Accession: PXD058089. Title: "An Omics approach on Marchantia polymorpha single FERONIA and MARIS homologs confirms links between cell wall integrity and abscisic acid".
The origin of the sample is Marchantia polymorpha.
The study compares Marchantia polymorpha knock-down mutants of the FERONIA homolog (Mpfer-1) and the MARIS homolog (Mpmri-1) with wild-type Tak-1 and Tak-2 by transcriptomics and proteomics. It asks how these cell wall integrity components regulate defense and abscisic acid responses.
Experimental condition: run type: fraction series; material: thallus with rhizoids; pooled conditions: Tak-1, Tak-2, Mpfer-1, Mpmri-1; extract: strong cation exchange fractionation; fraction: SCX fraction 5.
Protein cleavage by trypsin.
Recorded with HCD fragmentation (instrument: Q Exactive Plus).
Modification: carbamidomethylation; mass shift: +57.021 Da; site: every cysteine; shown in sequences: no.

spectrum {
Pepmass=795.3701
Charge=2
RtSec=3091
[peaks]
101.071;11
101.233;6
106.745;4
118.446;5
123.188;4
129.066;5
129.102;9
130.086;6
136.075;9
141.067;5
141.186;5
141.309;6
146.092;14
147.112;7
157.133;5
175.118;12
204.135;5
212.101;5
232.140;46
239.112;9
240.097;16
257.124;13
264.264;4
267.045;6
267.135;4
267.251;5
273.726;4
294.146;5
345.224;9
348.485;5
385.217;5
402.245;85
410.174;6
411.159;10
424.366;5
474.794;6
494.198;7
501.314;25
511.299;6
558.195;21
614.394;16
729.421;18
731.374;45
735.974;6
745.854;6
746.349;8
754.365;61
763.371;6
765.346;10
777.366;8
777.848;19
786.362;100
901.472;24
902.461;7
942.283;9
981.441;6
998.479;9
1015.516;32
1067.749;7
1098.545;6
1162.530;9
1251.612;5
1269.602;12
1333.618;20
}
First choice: QQGNM[+15.9949]NGDDLVGLGR
Confidence: firm, 99%
Modifications: oxidation on M5
Calculated mass: 1588.7264 Da
Bonds covered: 10 of 14
Precursor neutral mass: 1588.726 Da
Order not shown by the fragments: G3-M5, G7-D8
Labelled peaks: a1 at 101.071; y1 at 175.118; y2 at 232.140; b2-H2O at 239.112; b2-NH3 at 240.097; b2 at 257.124; y3 at 345.224; y4-NH3 at 385.217; y4 at 402.245; b4-H2O at 410.174; b4-NH3 at 411.159; y5 at 501.314; b5-NH3 at 558.195; y6 at 614.394; y7 at 729.421; precursor-CH4SO++ at 763.371; precursor-H2O++ at 786.362; y9 at 901.472; y10-NH3 at 998.479; y10 at 1015.516; y11-CH4SO at 1098.545; y13 at 1333.618